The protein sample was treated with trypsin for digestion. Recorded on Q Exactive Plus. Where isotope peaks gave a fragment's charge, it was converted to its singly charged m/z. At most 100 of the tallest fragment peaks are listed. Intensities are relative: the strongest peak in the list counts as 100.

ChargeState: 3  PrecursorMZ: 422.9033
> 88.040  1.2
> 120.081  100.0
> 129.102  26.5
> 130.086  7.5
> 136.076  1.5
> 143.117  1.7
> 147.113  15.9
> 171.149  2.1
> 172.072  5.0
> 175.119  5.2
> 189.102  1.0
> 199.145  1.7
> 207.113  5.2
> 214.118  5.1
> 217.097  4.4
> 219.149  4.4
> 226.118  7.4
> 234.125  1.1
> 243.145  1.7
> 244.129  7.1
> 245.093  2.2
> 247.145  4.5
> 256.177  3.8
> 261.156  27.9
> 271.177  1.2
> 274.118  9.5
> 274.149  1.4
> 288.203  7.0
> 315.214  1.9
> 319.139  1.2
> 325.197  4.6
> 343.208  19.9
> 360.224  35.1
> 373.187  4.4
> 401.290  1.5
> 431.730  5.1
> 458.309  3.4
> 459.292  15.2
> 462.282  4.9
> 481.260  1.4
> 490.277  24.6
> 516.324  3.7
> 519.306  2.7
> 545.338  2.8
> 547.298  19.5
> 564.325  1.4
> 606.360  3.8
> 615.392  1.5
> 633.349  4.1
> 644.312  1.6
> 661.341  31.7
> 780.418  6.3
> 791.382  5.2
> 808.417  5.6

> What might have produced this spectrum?
RVSFGNFVVNK, 0.99

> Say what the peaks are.
120.081 b2-NH3 2+, 129.102 y1-H2O, 130.086 y1-NH3, 147.113 y1, 171.149 internal VV-CO, 172.072 internal GN, 199.145 internal VV, 214.118 internal VN, 219.149 internal FV-CO, 243.145 y2-H2O, 244.129 y2-NH3, 247.145 internal FV, 256.177 b2, 261.156 y2, 274.149 b5 2+, 315.214 a3, 319.139 internal FGN, 325.197 b3-H2O, 343.208 b3, 360.224 y3, 459.292 y4, 462.282 a4, 490.277 b4, 519.306 a5, 547.298 b5, 606.360 y5, 633.349 a6, 644.312 b6-NH3, 661.341 b6, 780.418 a7, 791.382 b7-NH3, 808.417 b7

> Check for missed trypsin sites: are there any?
The number of missed sites is 1: after R1.

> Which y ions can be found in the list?
y1, y2, y3, y4 and y5.

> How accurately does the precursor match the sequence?
Error in ppm: 0.0 (calculated m/z 422.9033).

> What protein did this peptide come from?
Proteasome subunit beta (psmB1, A0A060HGL0), residues 27 to 37.